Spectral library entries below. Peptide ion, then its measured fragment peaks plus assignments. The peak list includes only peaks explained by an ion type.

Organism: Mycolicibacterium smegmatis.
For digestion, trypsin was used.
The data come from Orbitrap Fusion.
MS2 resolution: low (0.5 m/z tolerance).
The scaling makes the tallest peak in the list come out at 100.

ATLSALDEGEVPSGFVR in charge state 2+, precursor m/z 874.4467
157.07 17 y1-H2O
173.13 27 b2
175.07 37 y1
268.17 29 b3-H2O
286.18 15 b3
355.20 34 b4-H2O
426.29 21 b5-H2O
444.23 12 b5
645.32 15 y6-NH3
662.38 100 y6
663.40 35 y6 isotope
761.48 35 y7
762.39 14 y7 isotope
947.59 63 y9
948.61 22 y9 isotope
1076.58 37 y10
1077.62 22 y10 isotope
1191.55 53 y11
1192.64 38 y11 isotope
1304.61 20 y12
1305.60 14 y12 isotope
Confidence: 99%

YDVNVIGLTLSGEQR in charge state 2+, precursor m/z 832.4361
175.15 16 y1
251.08 12 a2
279.09 27 b2
378.14 10 b3
432.21 16 y3
475.19 9 b4-NH3
492.19 30 b4
576.21 18 y5
591.21 19 b5
689.38 17 y6
790.42 21 y7
791.27 12 y7 isotope
903.47 17 y8
960.47 100 y9
961.57 28 y9 isotope
1073.62 51 y10
1074.47 26 y10 isotope
1172.61 15 y11
1286.72 15 y12
Confidence: 99%

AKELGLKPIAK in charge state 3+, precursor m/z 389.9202
129.12 100 y1-H2O
147.12 13 y1
183.15 17 b2-NH3
200.14 8 b2
215.00 17 y4++
218.24 20 y2
311.30 3 b3-H2O
329.22 4 b3
331.28 4 y3
363.95 3 y7++
428.31 21 y4
429.32 5 y4 isotope
499.39 2 b5
556.46 4 y5
726.56 5 y7
Confidence: 99%

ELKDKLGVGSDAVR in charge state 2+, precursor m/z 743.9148
175.10 30 y1
215.17 24 a2
226.14 20 b2-NH3
345.29 39 y3
468.33 27 b4-H2O
486.19 14 b4
501.30 23 y10++
558.86 12 y11++
604.34 63 y6
605.23 16 y6 isotope
607.54 13 b12++
623.06 42 y12++
709.36 18 b6-H2O
760.45 100 y8
761.41 43 y8 isotope
873.55 64 y9
1001.79 35 y10
1002.71 18 y10 isotope
1116.72 47 y11
1117.66 42 y11 isotope
Confidence: 99%